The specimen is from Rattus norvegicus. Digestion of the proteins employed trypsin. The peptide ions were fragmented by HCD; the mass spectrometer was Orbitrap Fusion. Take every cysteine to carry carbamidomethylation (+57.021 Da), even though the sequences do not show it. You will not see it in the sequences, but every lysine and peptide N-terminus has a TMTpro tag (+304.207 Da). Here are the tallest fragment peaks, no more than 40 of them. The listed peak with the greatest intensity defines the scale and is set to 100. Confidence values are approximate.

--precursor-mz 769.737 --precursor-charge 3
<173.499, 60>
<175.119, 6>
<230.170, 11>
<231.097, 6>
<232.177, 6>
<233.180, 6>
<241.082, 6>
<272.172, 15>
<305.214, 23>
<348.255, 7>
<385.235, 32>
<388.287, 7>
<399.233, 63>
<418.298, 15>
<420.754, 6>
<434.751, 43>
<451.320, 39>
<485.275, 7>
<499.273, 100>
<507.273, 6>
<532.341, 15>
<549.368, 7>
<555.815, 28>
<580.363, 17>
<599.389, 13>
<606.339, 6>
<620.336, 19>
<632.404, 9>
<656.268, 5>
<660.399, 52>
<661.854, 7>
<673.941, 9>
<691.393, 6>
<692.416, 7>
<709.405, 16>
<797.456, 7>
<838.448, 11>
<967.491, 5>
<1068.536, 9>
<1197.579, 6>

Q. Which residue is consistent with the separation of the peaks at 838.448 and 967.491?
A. It works out to 129.043, which fits glutamate (E) (residue mass 129.043).

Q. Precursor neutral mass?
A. The value is 2306.189 Da, the product of (m/z − 1.00728) and 3.

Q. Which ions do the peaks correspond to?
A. internal ET = 231.10, intact tag = 305.21, b4²⁺ = 399.23, b1 = 418.30, b5²⁺ = 434.75, y1 = 451.32, b6²⁺ = 499.27, b2 = 532.34, b7²⁺ = 555.82, y2 = 580.36, b8²⁺ = 620.34, a3 = 632.40, b3 = 660.40, b9-H2O²⁺ = 661.85, y3-H2O = 691.39, y3 = 709.41, b4 = 797.46, y4 = 838.45, y5 = 967.49, y6 = 1068.54, y7 = 1197.58

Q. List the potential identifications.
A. LNQHAELETEEEEK
P(correct): 99%

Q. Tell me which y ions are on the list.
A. y1, y2, y3, y4, y5, y6 and y7.

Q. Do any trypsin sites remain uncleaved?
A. No site was missed.